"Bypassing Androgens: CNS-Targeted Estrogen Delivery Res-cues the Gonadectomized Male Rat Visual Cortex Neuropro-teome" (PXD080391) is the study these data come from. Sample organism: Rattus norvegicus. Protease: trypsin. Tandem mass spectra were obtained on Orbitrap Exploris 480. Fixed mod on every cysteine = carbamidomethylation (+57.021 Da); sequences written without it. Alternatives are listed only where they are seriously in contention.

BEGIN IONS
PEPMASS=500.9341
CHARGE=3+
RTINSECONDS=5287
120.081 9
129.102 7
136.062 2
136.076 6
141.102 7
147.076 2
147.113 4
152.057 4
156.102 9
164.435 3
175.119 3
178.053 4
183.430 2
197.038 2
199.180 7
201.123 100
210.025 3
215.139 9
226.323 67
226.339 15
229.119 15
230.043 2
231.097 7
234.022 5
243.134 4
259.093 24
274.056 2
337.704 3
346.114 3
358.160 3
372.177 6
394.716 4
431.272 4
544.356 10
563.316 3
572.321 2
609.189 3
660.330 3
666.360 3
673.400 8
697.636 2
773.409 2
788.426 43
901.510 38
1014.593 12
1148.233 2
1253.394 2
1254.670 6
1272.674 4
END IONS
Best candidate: DIEEIIDELRAGK - very high, 99%
Elemental formula: C64H109N17O24
Monoisotopic mass: 1499.7831 Da
Matched intensity: 64%
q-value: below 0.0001
Organism: Rattus norvegicus
Order not shown by the fragments: D1-I2, R10-G12
Ions assigned:
147.113,y1 +K
431.272,y4 +RAG
544.356,y5 +L
673.400,y6 +E
788.426,y7 +D
394.716,y7²⁺
901.510,y8 +I
1014.593,y9 +I
572.321,y10²⁺ +E
1272.674,y11 +E
229.119,b2 +DI
358.160,b3 +E
129.102,y1-H2O
563.316,y10-H2O²⁺
1254.670,y11-H2O
201.123,a2
215.139,internal IE-CO
231.097,internal EE-CO
243.134,internal IE
259.093,internal EE
372.177,internal IEE